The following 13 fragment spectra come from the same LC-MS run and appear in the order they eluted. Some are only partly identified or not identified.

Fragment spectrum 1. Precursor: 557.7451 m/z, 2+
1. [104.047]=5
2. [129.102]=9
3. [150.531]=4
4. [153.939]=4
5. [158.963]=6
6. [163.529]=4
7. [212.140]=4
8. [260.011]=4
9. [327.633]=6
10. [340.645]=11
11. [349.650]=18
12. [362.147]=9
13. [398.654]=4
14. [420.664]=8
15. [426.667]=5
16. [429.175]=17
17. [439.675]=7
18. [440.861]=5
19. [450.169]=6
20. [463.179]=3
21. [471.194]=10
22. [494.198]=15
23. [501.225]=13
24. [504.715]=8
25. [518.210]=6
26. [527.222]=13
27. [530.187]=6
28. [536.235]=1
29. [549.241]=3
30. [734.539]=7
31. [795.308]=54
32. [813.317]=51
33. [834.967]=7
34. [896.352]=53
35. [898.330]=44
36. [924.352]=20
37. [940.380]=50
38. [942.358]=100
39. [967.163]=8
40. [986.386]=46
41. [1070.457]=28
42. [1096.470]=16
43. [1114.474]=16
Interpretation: no reliable match

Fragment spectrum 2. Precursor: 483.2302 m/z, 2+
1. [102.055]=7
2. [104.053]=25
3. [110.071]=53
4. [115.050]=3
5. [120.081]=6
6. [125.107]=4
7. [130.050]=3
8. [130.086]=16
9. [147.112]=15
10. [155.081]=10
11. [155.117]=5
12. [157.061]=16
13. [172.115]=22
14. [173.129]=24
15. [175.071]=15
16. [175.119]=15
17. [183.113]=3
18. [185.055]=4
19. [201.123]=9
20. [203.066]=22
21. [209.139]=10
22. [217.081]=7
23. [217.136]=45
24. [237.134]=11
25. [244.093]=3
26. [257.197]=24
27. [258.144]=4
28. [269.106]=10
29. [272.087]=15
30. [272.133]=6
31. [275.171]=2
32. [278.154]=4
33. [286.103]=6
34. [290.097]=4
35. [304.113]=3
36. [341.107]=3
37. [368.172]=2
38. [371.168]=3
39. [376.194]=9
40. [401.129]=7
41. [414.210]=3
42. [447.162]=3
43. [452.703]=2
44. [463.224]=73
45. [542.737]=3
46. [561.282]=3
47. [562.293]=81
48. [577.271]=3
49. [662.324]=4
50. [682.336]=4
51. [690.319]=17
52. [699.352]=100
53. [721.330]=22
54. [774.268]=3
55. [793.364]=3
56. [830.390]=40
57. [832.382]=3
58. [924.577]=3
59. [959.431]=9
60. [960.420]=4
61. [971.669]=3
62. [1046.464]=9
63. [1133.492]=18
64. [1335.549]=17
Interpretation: unidentified
A peptide near this m/z would explain some peaks: LSDSSEMHVSSNR (3+), giving 175.119 [y1] | 201.123 [b2] | 376.194 [y3] | 463.224 [y4] | 562.293 [y5] | 699.352 [y6] | 830.390 [y7] | 959.431 [y8] | 1046.464 [y9]

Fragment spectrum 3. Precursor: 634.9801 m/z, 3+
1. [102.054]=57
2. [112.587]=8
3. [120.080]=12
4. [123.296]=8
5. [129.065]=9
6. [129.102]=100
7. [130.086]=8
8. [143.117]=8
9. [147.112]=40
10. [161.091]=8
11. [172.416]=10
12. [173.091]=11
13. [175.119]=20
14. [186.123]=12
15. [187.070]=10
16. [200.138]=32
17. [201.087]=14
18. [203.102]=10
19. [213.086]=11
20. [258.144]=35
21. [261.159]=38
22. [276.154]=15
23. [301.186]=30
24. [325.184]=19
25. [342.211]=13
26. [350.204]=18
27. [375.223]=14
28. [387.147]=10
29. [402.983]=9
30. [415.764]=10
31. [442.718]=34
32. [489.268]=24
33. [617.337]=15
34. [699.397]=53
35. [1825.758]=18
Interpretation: AKAEGEAETETSPINVEK
Match probability: 0.90
Theoretical neutral mass: 1901.9218 Da
Explained intensity: 57%
What each peak is: 147.112 [y1] | 276.154 [y2] | 375.223 [y3] | 489.268 [y4] | 699.397 [y6] | 350.204 [y6^2] | 200.138 [b2] | 129.102 [y1-H2O] | 130.086 [y1-NH3] | 258.144 [y2-H2O] | 325.184 [internal PIN] | 387.147 [internal AEGE] | 102.054 [imm E]

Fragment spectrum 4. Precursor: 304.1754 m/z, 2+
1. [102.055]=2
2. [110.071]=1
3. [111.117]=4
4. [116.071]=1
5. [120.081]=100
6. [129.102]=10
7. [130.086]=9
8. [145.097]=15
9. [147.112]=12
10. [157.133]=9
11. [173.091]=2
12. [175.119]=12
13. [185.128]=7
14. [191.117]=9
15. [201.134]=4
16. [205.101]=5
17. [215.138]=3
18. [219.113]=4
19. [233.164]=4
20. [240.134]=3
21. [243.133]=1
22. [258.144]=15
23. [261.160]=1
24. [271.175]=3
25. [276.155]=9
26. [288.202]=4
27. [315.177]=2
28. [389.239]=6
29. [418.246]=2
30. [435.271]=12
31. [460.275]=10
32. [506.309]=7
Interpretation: unassigned

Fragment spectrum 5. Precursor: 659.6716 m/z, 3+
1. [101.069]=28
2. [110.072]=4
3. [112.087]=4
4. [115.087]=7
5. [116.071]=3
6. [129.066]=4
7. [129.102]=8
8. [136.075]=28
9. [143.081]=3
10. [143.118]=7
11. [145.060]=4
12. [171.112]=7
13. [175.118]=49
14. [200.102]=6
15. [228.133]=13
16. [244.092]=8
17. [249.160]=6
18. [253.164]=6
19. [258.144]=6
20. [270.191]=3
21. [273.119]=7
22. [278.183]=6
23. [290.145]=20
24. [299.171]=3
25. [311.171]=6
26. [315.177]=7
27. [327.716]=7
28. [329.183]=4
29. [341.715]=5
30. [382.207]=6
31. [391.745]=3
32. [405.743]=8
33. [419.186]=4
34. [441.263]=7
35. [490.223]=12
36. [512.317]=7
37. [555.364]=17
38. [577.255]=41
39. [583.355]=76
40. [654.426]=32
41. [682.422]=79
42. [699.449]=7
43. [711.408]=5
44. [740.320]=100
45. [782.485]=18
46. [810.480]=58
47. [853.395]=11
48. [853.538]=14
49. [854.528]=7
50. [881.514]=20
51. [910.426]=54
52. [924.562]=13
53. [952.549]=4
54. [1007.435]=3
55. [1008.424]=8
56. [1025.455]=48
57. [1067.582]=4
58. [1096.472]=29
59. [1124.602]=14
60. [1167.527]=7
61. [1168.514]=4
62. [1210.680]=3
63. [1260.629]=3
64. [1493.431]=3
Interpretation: unidentified

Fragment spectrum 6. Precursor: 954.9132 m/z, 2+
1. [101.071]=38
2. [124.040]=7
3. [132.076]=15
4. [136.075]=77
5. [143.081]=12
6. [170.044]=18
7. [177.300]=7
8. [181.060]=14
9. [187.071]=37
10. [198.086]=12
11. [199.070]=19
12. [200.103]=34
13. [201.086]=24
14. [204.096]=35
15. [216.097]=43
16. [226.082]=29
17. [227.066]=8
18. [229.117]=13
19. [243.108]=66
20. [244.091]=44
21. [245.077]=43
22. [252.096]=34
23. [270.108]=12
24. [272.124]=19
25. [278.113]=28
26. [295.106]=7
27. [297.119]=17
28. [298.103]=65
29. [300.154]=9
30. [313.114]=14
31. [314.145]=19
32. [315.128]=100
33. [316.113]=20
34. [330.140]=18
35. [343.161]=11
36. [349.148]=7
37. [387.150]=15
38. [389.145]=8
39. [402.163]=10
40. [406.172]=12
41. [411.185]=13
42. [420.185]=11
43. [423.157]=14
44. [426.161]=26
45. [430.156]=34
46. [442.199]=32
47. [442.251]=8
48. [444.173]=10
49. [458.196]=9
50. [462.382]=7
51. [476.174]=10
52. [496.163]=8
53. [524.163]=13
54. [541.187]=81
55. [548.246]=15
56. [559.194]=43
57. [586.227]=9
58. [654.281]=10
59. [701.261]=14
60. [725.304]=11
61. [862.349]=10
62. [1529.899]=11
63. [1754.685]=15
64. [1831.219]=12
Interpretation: EDAQDIAAEAAYNQSQNA
Match probability: 0.90
Theoretical neutral mass: 1907.8133 Da
Explained intensity: 53%
What each peak is: 204.096 [y2] | 245.077 [b2] | 316.113 [b3] | 444.173 [b4] | 559.194 [b5] | 187.071 [y2-NH3] | 314.145 [y3-H2O] | 315.128 [y3-NH3] | 402.163 [y4-NH3] | 227.066 [b2-H2O] | 298.103 [b3-H2O] | 426.161 [b4-H2O] | 541.187 [b5-H2O] | 654.281 [b6-H2O] | 725.304 [b7-H2O] | 272.124 [internal AAE] | 300.154 [internal DIA] | 330.140 [internal NQS] | 343.161 [internal AAEA] | 349.148 [internal AYN] | 406.172 [internal YNQ] | 420.185 [internal AAYN] | 430.156 [internal DAQD] | 458.196 [internal NQSQ] | 101.071 [imm Q] | 136.075 [imm Y]

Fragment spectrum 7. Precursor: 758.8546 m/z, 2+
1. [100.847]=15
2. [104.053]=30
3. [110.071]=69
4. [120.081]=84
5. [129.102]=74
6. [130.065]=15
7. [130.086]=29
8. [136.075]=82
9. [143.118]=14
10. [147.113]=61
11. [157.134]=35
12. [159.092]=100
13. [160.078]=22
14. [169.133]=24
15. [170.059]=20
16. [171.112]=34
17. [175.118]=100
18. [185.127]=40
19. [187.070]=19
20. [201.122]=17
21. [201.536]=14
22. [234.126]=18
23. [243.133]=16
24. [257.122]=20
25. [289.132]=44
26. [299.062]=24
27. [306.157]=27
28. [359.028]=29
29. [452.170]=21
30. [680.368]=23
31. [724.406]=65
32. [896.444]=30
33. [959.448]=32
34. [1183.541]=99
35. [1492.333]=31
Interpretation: unassigned

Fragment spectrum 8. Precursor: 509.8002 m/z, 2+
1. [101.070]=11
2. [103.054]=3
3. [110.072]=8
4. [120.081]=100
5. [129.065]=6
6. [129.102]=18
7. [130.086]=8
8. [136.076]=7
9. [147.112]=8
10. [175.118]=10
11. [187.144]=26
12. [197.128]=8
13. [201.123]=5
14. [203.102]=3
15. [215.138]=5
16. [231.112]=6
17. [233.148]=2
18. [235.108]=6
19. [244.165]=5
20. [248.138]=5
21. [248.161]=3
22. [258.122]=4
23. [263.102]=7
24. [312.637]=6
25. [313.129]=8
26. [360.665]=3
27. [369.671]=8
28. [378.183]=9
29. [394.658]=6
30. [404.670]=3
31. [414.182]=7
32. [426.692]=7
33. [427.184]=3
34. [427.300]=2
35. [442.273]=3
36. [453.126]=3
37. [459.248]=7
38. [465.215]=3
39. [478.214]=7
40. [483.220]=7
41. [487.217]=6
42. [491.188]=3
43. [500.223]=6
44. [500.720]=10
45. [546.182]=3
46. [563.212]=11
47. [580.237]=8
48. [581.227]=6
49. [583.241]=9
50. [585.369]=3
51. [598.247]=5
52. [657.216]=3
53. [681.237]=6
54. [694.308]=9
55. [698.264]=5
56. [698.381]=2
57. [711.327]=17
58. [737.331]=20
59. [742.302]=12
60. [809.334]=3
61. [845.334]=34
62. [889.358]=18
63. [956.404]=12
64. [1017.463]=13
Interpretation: unassigned

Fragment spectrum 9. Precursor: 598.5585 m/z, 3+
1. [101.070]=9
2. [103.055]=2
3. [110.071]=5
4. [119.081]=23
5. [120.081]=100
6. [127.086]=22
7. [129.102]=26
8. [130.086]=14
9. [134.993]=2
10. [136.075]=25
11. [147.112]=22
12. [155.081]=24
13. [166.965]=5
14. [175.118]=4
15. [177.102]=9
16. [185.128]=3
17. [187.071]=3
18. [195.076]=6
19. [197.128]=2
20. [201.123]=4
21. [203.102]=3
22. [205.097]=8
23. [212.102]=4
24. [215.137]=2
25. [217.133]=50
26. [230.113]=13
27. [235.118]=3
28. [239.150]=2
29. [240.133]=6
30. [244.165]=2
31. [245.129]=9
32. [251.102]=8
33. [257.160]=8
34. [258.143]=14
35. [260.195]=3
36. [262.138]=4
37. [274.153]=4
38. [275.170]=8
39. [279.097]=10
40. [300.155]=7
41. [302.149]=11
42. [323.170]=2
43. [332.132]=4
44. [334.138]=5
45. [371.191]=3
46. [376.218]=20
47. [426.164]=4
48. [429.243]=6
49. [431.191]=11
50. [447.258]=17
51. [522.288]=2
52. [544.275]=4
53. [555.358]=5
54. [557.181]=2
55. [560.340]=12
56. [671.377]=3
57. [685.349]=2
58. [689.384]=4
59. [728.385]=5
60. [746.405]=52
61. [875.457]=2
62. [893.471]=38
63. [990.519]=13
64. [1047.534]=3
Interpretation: none found
A peptide near this m/z would explain some peaks: FGPFGEIATQK (2+), giving 147.112 [y1] | 205.097 [b2] | 275.170 [y2] | 302.149 [b3] | 376.218 [y3] | 447.258 [y4] | 560.340 [y5] | 689.384 [y6] | 746.405 [y7] | 893.471 [y8] | 990.519 [y9]

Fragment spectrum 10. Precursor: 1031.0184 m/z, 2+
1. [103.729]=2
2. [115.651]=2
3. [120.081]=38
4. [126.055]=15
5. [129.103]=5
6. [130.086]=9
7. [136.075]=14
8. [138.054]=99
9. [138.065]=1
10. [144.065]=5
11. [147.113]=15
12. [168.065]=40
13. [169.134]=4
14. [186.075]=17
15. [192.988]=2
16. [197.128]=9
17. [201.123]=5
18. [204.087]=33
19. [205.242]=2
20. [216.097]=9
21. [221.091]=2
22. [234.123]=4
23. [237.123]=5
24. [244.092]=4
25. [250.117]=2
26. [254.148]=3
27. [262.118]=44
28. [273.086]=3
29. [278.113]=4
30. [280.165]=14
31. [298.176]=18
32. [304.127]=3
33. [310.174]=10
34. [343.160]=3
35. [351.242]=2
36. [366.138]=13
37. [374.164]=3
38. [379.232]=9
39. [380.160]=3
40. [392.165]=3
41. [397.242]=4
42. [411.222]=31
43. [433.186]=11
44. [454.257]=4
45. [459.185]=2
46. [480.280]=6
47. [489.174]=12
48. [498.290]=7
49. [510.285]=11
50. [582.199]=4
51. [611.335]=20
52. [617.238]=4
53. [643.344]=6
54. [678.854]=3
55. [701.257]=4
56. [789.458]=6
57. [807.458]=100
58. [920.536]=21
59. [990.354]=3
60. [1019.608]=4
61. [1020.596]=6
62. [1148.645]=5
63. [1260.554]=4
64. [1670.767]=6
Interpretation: no confident match

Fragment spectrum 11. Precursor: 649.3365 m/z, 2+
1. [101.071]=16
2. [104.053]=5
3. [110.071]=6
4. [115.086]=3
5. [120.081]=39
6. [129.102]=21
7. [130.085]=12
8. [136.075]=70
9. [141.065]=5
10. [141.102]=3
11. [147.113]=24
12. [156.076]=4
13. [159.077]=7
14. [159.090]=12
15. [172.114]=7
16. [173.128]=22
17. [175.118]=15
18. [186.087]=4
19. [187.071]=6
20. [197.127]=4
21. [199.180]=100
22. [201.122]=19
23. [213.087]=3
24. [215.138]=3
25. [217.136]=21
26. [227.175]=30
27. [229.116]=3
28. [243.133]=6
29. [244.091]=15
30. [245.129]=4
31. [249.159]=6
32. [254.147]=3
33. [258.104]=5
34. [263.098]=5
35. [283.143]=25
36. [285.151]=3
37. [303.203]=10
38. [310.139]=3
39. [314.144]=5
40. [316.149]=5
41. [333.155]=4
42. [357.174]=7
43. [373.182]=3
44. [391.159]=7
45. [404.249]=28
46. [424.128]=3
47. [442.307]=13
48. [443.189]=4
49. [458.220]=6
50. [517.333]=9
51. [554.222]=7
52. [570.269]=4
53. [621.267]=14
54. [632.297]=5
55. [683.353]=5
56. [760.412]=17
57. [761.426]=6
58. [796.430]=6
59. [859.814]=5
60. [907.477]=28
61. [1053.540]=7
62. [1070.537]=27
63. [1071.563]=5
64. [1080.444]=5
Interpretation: MLQELIMYTR
Match probability: 0.65
What each peak is: 175.118 [y1] | 570.269 [y4] | 683.353 [y5] | 796.430 [y6] | 1053.540 [y8] | 245.129 [b2] | 907.477 [y7-H2O] | 217.136 [a2] | 101.071 [imm Q] | 104.053 [imm M] | 136.075 [imm Y]

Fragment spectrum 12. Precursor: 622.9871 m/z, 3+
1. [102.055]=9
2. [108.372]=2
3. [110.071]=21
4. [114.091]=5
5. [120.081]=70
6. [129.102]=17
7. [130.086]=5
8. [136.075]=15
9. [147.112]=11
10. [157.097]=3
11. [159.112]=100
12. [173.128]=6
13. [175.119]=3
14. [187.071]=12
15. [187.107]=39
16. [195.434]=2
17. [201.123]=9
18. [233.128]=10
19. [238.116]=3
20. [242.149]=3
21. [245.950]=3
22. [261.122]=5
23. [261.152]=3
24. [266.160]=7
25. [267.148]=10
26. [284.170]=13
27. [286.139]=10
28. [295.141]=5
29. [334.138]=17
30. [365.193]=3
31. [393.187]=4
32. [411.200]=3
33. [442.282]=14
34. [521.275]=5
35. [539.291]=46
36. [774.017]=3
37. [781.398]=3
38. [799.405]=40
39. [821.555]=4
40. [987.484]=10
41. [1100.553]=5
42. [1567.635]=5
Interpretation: none found

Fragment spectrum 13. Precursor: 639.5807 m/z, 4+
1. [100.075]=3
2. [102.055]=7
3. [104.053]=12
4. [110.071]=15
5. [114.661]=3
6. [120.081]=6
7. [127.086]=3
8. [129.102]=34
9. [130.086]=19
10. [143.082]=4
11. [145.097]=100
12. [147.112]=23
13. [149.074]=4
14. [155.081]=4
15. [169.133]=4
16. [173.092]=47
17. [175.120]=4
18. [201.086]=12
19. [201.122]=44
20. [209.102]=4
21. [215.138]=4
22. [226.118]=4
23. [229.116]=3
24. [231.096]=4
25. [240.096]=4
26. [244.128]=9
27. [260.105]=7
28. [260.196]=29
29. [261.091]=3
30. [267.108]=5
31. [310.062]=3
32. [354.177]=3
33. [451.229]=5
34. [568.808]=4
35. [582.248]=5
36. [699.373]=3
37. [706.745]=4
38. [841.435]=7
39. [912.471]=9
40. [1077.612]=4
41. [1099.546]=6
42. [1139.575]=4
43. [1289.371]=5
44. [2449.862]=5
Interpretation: TAAEQDKATELLMQIAHEISDLK
Match probability: 0.90
Theoretical neutral mass: 2554.2949 Da
Explained intensity: 84%
What each peak is: 147.112 [y1] | 260.196 [y2] | 841.435 [y7] | 912.471 [y8] | 699.373 [y12^2] | 173.092 [b2] | 244.128 [b3] | 129.102 [y1-H2O] | 130.086 [y1-NH3] | 155.081 [b2-H2O] | 226.118 [b3-H2O] | 145.097 [a2] | 143.082 [internal AA] | 201.086 [internal AE] | 201.122 [internal IS] | 209.102 [internal AH] | 229.116 [internal DL] | 231.096 [internal TE] | 260.105 [internal MQ] | 267.108 [internal HE] | 451.229 [internal IAHE] | 102.055 [imm E] | 104.053 [imm M] | 110.071 [imm H]

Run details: The sample: material: cell pellet. The digest was prepared with trypsin. Analysis was carried out on Q Exactive.